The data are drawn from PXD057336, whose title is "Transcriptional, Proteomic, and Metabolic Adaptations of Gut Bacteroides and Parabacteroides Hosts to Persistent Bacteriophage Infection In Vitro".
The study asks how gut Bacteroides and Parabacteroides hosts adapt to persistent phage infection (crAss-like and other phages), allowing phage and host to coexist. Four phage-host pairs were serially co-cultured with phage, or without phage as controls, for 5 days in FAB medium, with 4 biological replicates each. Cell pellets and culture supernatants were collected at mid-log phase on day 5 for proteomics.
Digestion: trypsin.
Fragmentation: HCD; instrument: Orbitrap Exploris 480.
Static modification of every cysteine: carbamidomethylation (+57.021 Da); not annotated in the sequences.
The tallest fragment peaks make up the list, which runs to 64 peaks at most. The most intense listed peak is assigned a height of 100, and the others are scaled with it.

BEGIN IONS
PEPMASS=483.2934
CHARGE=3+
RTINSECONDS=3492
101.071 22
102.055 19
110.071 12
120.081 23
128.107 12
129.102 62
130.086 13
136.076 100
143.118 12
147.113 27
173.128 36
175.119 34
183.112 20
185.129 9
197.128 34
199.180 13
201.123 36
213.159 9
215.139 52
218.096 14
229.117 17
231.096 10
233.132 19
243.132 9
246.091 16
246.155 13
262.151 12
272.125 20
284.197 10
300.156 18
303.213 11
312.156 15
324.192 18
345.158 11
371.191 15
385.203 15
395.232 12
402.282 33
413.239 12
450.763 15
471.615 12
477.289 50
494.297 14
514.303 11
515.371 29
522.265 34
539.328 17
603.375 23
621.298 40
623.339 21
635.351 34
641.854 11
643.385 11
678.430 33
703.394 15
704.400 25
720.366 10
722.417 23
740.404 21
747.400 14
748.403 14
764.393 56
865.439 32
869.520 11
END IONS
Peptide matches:
* ELKGLTQYLVKR [0.99]
Modifications: none
Monoisotopic mass: 1446.8558 Da
Error: +1.7 ppm
Share of listed intensity explained: 31%
Bonds covered: 7 of 11
Residues whose order the peaks leave open: E1-L2, G4-Q7
Annotated peaks: 101.071 immonium Q | 102.055 a1 | 136.076 immonium Y | 175.119 y1 | 215.139 a2 | 243.132 b2 | 303.213 y2 | 395.232 y6-NH3^2+ | 402.282 y3 | 477.289 precursor-H2O^3+ | 515.371 y4 | 539.328 y9^2+ | 603.375 y10^2+ | 678.430 y5
Likely also present: VTELFEAR (2+), giving 201.123 b2 | 246.155 y2 | 522.265 y4 | 635.351 y5 | 764.393 y6 | 865.439 y7